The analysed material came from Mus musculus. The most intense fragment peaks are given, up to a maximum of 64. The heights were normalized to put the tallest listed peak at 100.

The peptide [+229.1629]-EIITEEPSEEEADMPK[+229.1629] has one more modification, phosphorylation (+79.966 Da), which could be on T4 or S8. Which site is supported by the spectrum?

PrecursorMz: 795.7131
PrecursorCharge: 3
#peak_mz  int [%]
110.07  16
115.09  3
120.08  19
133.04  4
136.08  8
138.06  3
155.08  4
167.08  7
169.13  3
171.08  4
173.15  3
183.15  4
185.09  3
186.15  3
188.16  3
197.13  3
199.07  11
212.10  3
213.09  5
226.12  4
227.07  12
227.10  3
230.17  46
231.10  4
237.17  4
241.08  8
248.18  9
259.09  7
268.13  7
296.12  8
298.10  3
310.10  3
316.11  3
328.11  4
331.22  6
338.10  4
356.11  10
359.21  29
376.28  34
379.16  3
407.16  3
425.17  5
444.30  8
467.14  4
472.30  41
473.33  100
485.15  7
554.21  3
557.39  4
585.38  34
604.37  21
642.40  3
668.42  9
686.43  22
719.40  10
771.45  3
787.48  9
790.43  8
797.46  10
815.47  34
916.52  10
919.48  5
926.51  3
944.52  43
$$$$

[+229.1629]-EIITEEPS[+79.9663]EEEADMPK[+229.1629], modified at S8. b_4+ at 686.43, b_5+ at 815.47 and b_6+ at 944.52 will fit S8 but will not fit T4.

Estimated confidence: 0.99
Fragment annotation:
ion	m/z
y_1+	376.28
y_2+	473.33
y_2++	237.17
y_3+	604.37
y_4+	719.40
y_5+	790.43
y_6+	919.48
b_1+	359.21
b_2+	472.30
b_3+	585.38
b_4+	686.43
b_5+	815.47
b_6+	944.52
b_4-H2O+	668.42
b_5-H2O+	797.46
b_6-H2O+	926.51
a_1+	331.22
a_2+	444.30
a_3+	557.39
a_5+	787.48
a_6+	916.52
TE-H2O internal	213.09
EP internal	227.10
TE internal	231.10
EE-H2O internal	241.08
EE internal	259.09
EAD-H2O internal	298.10
EAD internal	316.11
cleaved tag	230.17